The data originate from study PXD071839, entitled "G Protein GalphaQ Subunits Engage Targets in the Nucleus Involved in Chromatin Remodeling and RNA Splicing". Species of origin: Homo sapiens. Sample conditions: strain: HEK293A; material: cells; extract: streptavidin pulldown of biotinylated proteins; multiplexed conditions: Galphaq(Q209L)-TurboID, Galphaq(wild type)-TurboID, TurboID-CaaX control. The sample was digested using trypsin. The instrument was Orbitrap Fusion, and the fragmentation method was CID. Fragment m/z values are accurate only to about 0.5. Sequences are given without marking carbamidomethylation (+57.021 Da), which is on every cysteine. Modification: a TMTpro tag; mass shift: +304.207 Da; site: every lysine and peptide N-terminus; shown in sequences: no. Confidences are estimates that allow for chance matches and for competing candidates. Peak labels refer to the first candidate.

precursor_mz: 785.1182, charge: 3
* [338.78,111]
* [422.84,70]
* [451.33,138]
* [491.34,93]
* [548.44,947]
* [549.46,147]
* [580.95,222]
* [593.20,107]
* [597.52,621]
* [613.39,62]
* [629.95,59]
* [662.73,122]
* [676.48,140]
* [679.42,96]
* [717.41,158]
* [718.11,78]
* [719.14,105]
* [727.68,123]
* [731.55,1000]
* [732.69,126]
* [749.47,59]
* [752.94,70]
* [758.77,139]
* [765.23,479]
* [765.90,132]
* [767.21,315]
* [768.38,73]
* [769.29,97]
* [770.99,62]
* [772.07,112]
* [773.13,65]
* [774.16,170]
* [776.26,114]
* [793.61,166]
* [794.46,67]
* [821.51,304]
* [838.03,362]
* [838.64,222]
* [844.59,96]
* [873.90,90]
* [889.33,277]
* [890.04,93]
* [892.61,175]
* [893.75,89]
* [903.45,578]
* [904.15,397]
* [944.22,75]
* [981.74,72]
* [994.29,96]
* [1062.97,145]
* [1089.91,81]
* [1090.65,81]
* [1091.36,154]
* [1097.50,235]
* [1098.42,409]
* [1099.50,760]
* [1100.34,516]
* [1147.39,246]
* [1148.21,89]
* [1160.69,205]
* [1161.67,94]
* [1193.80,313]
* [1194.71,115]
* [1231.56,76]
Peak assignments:
| m/z | ion |
|---|---|
| 451.33 | y1 +K |
| 548.44 | y2 +P |
| 679.42 | y3 +M |
| 793.61 | y4 +N |
| 892.61 | y5 +V |
| 1160.69 | y7 +MH |
| 580.95 | y7(2+) |
| 981.74 | b3 +LKM |
| 491.34 | b3(2+) |
| 1193.80 | b5 +PD |
| 597.52 | b5(2+) |
| 731.55 | b7(2+) +MH |
| 838.03 | b9(2+) +VN |
| 903.45 | b10(2+) +M |
| 772.07 | b8-H2O(2+) |
| 549.46 | y2 13C |
| 794.46 | y4 13C |
| 893.75 | y5 13C |
| 1161.67 | y7 13C |
| 1194.71 | b5 13C |
Top candidate: LKMPDMHVNMPK - 99%
Calculated mass: 2352.3302 Da; Precursor error: +1.1 ppm; Explained intensity: 43%; Bond coverage: 7 of 11; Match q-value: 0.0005; Protein match: Neuroblast differentiation-associated protein AHNAK (AHNAK, Q09666); Position in protein: 3281-3292; Organism: Homo sapiens